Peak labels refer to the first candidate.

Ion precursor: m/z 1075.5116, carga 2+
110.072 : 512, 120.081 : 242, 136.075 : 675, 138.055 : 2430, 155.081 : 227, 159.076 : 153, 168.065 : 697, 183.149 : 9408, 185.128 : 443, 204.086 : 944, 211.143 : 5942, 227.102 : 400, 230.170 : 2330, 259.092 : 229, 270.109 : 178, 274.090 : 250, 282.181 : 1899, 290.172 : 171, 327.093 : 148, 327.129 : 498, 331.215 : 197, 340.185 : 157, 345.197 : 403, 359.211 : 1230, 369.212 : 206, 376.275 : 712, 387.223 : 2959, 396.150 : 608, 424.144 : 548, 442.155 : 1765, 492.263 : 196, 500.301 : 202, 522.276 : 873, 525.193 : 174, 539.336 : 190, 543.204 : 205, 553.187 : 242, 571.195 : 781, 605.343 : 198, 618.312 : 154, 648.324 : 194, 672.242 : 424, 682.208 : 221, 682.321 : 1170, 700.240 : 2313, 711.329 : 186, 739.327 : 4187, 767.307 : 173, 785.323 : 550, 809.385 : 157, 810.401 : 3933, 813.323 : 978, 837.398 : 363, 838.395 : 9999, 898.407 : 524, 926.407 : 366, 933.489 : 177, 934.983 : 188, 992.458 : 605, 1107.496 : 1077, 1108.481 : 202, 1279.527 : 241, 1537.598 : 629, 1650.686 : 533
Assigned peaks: [(290.172, "y(3)"), (387.223, "y(4)"), (500.301, "y(5)"), (359.211, "b(1)"), (522.276, "b(2)"), (739.327, "b(4)"), (838.395, "b(5)"), (992.458, "b(7)"), (1107.496, "b(8)"), (1279.527, "b(10)"), (1650.686, "b(13)"), (159.076, "y(2)-H2O"), (369.212, "y(4)-H2O"), (331.215, "a(1)"), (711.329, "a(4)"), (810.401, "a(5)"), (270.109, "internal PGN[+0.9840]"), (282.181, "internal PIA"), (327.129, "internal PGN[+0.9840]G"), (442.155, "internal PGN[+0.9840]GD"), (571.195, "internal PGN[+0.9840]GDE"), (136.075, "imm. Y"), (230.170, "cleaved tag")]
Sequences that fit:
1. [+229.1629]-EYC[+57.0215]GVPGN[+0.9840]GDEELLPIAS: very strong, 98%
Modified residues: a TMT 6/10/11-plex tag on the N-terminus, carbamidomethylation on C3 and deamidation on N8; Monoisotopic mass: 2149.0088 Da; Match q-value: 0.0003; Organism: Felis catus; Residues whose order the peaks leave open: C3-G4, P6-G7, G9-D10, E11-L13, I16-S18

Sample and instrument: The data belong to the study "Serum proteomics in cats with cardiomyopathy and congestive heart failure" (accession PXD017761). In terms of species, the sample is from Felis catus. The enzyme used for digestion was trypsin. Data acquired on Q Exactive.